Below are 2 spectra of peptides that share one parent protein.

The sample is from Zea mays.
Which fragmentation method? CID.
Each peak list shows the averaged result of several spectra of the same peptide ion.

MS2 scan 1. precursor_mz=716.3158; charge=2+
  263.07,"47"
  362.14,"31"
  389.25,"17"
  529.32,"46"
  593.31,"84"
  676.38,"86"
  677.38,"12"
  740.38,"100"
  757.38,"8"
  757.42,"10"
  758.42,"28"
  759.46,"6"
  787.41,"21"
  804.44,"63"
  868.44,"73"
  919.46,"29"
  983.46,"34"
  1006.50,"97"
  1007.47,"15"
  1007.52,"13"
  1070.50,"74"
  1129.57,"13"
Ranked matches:
1. VDM[+15.9949]SDQFGM[+15.9949]TLR, 99%
Labelled peaks:
263.07: DM[+15.9949] internal
362.14: b3
389.25: y3
529.32: y5-CH4SO
593.31: y5
676.38: y6-CH4SO
677.38: y6-CH4SO 13C
740.38: y6
804.44: y7-CH4SO
868.44: y7
919.46: y8-CH4SO
983.46: y8
1006.50: y9-CH4SO
1007.52: y9-CH4SO 13C
1070.50: y9

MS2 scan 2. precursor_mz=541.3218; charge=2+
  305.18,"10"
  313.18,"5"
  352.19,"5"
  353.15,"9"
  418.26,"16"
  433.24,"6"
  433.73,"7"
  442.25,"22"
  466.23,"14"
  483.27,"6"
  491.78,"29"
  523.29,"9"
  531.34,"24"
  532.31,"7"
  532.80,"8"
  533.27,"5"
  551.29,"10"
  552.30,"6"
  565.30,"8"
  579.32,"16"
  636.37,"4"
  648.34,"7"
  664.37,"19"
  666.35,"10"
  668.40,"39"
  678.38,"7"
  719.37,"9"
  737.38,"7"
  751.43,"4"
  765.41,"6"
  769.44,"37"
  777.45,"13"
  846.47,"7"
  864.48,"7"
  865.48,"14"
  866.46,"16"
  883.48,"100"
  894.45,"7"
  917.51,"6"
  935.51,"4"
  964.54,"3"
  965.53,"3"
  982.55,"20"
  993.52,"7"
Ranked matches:
1. VVNTHLLSAK, 99%
Labelled peaks:
305.18: y3
313.18: b3
352.19: THL internal
353.15: NTH internal
418.26: y4
433.24: y8-H2O²⁺
433.73: y8-NH3²⁺
442.25: y8²⁺
466.23: NTHL internal
483.27: y9-NH3²⁺
491.78: y9²⁺
523.29: a5
531.34: y5
532.31: p-H2O²⁺
532.80: p-NH3²⁺
533.27: b5-H2O
551.29: b5
636.37: a6
664.37: b6
668.40: y6
751.43: y7-H2O
769.44: y7
777.45: b7
846.47: b8-H2O
864.48: b8
865.48: y8-H2O
866.46: y8-NH3
883.48: y8
917.51: b9-H2O
935.51: b9
964.54: y9-H2O
965.53: y9-NH3
982.55: y9

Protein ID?
3-hydroxyindolin-2-one monooxygenase (CYP71C1, Q43250).

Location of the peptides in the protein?
VVNTHLLSAK (156-165), VDMSDQFGMTLR (506-517).

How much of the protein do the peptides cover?
4% of the protein: 22 of 535 residues.